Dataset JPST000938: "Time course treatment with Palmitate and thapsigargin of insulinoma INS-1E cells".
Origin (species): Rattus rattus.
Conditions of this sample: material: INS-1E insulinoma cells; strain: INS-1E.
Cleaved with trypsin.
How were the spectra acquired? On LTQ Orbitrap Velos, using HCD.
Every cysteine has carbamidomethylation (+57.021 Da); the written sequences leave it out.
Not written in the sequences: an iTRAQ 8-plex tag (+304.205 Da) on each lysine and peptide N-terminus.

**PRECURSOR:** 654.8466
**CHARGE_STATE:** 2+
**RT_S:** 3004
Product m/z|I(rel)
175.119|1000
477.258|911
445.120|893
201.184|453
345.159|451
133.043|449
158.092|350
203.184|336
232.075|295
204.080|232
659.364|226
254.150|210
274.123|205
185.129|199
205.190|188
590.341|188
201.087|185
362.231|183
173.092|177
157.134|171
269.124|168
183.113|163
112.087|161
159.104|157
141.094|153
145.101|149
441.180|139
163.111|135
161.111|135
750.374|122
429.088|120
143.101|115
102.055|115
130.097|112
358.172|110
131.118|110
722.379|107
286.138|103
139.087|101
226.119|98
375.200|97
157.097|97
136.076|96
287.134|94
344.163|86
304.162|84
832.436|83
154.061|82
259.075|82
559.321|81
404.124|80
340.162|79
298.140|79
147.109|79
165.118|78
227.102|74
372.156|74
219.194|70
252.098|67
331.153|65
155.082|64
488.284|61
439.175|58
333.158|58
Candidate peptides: {"GDLCALAER": "confident, 99%"}
Elemental formula: C47[13C]7H93N16[15N]O18S | Calculated monoisotopic mass: 1307.6810 Da | Precursor mass error: -1.8 ppm | Cleavages seen: 8 of 8 | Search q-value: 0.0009 | Protein: Biogenesis of lysosome-related organelles complex 1 subunit 3 (Bloc1s3, D4A3V6) | Neutral mass: 1307.679 Da | Residues the ladder does not order: none
Peak assignments: 102.055 (immonium E) | 112.087 (immonium R-NH3) | 133.043 (immonium C(cam)) | 158.092 (y1-NH3) | 175.119 (y1) | 287.134 (y2-NH3) | 304.162 (y2) | 345.159 (LCA internal) | 358.172 (y3-NH3) | 362.231 (b1) | 375.200 (y3) | 477.258 (b2) | 488.284 (y4) | 559.321 (y5) | 590.341 (b3) | 722.379 (a4) | 750.374 (b4) | 832.436 (y7)